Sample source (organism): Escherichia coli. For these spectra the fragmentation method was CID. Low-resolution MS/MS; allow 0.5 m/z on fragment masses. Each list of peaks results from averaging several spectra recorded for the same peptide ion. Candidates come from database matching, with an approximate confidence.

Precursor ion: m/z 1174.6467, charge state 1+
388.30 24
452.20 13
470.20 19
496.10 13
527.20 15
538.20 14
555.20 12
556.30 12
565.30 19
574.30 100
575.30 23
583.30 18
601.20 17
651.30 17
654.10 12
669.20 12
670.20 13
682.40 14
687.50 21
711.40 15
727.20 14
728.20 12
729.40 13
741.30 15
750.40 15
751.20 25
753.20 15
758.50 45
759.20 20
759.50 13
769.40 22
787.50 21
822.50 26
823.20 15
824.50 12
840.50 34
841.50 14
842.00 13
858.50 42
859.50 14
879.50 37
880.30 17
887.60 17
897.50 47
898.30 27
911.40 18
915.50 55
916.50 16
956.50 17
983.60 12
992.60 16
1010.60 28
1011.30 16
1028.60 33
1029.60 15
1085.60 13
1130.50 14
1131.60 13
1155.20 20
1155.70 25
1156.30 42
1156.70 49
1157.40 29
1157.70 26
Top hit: STVEAIWAGIK, firm, 99%
Modified residues: none
Theoretical neutral mass: 1173.6394 Da
Explained intensity: 47%
Assignments:
- y4, 388.30
- b5-H2O, 470.20
- y5, 574.30
- y5 13C, 575.30
- b6-H2O, 583.30
- y6, 687.50
- y7, 758.50
- b7-H2O, 769.40
- b7, 787.50
- b8-H2O, 840.50
- b8-H2O 13C, 841.50
- b8, 858.50
- b8 13C, 859.50
- y8 or a9, 887.60
- b9-H2O, 897.50
- b9, 915.50
- b9 13C, 916.50
- b10-H2O, 1010.60
- b10, 1028.60
- b10 13C, 1029.60
- parent-H2O, 1156.70